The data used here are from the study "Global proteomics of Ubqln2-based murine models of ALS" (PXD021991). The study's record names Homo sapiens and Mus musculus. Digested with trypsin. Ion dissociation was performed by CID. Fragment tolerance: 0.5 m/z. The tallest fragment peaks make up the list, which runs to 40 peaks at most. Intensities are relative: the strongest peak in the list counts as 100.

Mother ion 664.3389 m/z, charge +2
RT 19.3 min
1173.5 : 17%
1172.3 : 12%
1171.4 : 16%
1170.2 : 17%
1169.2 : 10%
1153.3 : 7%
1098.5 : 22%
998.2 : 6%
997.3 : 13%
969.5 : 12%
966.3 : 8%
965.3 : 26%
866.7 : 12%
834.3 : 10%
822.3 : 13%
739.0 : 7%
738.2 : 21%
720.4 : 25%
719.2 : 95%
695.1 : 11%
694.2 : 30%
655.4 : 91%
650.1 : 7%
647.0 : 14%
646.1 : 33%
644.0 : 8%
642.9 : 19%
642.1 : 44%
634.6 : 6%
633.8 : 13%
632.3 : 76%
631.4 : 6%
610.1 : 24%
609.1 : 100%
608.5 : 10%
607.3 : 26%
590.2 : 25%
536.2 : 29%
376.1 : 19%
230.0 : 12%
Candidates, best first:
- (+229.16)-TYDEQVTSR [99%]
Mods: a TMT 6/10/11-plex tag on the N-terminus | Molecular formula: C53[13C]4H91N14[15N]O21 | Monoisotopic mass: 1326.6618 Da | Precursor mass error: +1.1 ppm | Matched intensity: 48% | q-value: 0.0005 | Order not shown by the fragments: Q5-V6, T7-S8
Matched peaks: 609.1 b3; 719.2 y6; 655.4 precursor-H2O 2+; 965.3 b6; 590.2 y5; 720.4 y6 isotope; 610.1 b3 isotope; 738.2 b4; 997.3 y8; 834.3 y7; 966.3 b6 isotope; 1153.3 b8; 998.2 y8 isotope